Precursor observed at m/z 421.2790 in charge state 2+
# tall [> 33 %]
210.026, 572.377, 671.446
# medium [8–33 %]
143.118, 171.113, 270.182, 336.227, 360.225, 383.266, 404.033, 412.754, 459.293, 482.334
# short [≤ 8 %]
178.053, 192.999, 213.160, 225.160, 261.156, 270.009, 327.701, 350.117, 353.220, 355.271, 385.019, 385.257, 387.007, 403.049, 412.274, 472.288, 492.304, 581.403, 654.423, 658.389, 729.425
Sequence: AVVIVVNK
ID confidence: confident, 99%
PTMs: none; Precursor mass error: +0.2 ppm; Explained intensity: 69%; Cleavages seen: 5 of 7; From protein: GTPase Der (der, P64059); Location: 288-295; Organism: Staphylococcus aureus; Observed mass: 840.543 Da
Fragment assignments: a2 143.12, b2 171.11, int VI 213.16, y2 261.16, b3 270.18, y6++ 336.23, a4 355.27, y3 360.23, b4 383.27, precursor-H2O++ 412.27, y4 459.29, b5 482.33, y5 572.38, b6 581.40, y6-NH3 654.42, y6 671.45

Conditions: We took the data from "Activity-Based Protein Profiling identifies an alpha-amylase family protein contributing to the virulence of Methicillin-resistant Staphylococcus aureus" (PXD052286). This sample is of Staphylococcus aureus origin. Experimental condition: strain: USA300 JE2; material: cells; medium: tryptic soy agar with 100 mM MgCl2; time: 24 h growth; extract: streptavidin enrichment of probe-labelled proteins. Protease: trypsin. The spectra come from LTQ Orbitrap, and fragmentation was by CID.